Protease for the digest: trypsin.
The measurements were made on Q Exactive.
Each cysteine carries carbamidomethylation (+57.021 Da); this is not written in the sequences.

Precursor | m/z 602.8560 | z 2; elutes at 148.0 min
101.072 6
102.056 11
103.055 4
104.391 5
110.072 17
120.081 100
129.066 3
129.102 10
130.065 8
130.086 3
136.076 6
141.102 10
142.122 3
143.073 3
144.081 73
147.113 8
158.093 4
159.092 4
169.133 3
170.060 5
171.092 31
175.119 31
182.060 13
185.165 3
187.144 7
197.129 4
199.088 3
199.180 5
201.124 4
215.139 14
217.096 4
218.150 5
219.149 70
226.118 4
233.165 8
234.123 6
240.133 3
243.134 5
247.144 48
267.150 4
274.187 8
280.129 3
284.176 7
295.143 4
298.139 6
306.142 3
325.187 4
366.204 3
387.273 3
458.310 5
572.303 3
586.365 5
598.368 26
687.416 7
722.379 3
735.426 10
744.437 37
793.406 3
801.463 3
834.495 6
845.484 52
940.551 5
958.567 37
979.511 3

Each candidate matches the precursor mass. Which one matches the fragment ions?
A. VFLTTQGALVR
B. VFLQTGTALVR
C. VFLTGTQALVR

C, which is VFLTGTQALVR.

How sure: almost certain
Fragment ions:
ion	m/z
y1	175.119
y2	274.187
y3	387.273
y4	458.310
y5	586.365
y6	687.416
y7	744.437
y8	845.484
y9	958.567
b2	247.144
y1-17	158.093
y9-18	940.551
a2	219.149
int(LT-28)	187.144
int(LT-18)	197.129
int(LT)	215.139
Imm-Q	101.072
Imm-F	120.081